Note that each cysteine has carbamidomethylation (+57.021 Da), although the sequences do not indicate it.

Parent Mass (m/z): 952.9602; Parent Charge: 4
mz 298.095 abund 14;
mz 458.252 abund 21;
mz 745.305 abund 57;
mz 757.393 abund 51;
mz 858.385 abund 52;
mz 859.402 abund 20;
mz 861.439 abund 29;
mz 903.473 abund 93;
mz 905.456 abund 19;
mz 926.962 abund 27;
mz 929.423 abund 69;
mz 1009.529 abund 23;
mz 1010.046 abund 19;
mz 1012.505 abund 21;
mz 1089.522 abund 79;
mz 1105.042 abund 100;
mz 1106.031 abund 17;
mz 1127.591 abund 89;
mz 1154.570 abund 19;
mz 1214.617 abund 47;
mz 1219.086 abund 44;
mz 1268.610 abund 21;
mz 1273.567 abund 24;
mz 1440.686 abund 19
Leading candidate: VYNDQKIPKEDMDFILDCAWLSPSSVGLEPWR [low]
Observed mass: 3807.812 Da
Identified fragments: 458.252 y3, 757.393 y6, 1127.591 y10, 1214.617 y11, 861.439 b7, 1012.505 y9-H2O

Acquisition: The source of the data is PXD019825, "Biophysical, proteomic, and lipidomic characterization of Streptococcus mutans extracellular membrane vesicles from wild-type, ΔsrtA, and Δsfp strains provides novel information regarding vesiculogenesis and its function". The sample comes from Streptococcus mutans serotype C. Sample conditions: material: cytoplasmic membrane; medium: Terleckyj defined medium; genotype: sfp deletion. The sample was digested using trypsin. MS instrument: Q Exactive HF.